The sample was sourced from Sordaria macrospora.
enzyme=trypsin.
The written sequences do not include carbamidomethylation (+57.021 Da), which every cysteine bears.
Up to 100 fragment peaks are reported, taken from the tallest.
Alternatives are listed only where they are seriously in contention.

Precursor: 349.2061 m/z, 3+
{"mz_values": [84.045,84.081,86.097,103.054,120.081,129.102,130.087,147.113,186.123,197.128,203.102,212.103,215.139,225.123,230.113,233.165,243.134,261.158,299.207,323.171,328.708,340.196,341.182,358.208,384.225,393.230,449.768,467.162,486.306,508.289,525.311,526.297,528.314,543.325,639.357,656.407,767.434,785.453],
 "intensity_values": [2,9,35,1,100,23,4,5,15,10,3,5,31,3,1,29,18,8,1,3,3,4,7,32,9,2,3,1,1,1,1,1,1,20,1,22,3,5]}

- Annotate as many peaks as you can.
  147.113 is y1+ | 358.208 is y3+ | 486.306 is y4+ | 543.325 is y5+ | 656.407 is y6+ | 328.708 is y6++ | 449.768 is y8++ | 261.158 is b2+ | 785.453 is b7+ | 393.230 is b7++ | 129.102 is y1-H2O+ | 130.087 is y1-NH3+ | 340.196 is y3-H2O+ | 341.182 is y3-NH3+ | 526.297 is y5-NH3+ | 384.225 is b7-H2O++ | 233.165 is a2+ | 186.123 is internal GK | 212.103 is internal PN | 215.139 is internal LE-CO | 225.123 is internal LE-H2O | 243.134 is internal LE | 299.207 is internal LGK | 84.045 is Imm-E-H2O | 84.081 is Imm-K-NH3 | 86.097 is Imm-L/I | 120.081 is Imm-F

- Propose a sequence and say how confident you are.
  {"FLELGKPNK": "99%"}

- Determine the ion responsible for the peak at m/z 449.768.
  At m/z 449.768 the ion is y8++, which denotes the last 8 residues (LELGKPNK), charge 2+.

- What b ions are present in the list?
  b2 and b7.

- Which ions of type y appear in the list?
  y1, y3, y4, y5, y6 and y8.